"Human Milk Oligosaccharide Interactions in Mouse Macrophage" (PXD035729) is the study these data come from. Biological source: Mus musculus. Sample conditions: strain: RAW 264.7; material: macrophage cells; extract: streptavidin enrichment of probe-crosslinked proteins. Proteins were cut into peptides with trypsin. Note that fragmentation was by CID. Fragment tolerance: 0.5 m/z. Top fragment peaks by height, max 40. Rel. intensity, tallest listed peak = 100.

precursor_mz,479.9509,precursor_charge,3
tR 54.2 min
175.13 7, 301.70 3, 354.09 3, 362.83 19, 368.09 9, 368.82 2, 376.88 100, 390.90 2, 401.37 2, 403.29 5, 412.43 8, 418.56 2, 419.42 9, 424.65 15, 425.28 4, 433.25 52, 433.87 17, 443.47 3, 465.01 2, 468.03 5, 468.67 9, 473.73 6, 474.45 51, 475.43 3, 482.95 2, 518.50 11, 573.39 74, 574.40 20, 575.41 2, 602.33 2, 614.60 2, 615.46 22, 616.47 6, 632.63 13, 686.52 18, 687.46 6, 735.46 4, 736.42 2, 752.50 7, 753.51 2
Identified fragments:
- b5²⁺, 376.88
- y5, 573.39
- b6²⁺, 433.25
- b4, 615.46
- y5 iso1, 574.40
- y6, 686.52
- b6-H2O²⁺ or b6-NH3²⁺, 424.65
- b10²⁺, 632.63
- b8²⁺, 518.50
- b5-H2O²⁺ or b5-NH3²⁺, 368.09
- y7²⁺, 412.43
- b5, 752.50
- y1, 175.13
- y6 iso1, 687.46
- b4 iso1, 616.47
- y3, 403.29
- b5-NH3, 735.46
- b5 iso1, 753.51
- b5-NH3 iso1, 736.42
Suggested sequence: [TMT6plex]-GITNHLVAIDR 0.99
Molecular formula: C60[13C]4H109N18[15N]O18 | Intensity explained: 72% | Backbone bonds with an ion: 5 of 10 | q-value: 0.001 | Protein: Macrophage-expressed gene 1 protein (Mpeg1, A1L314) | Position in protein: 295-305 | Organism: Mus musculus | Observed mass: 1436.831 Da | Order not shown by the fragments: G1-N4, V7-A8, I9-D10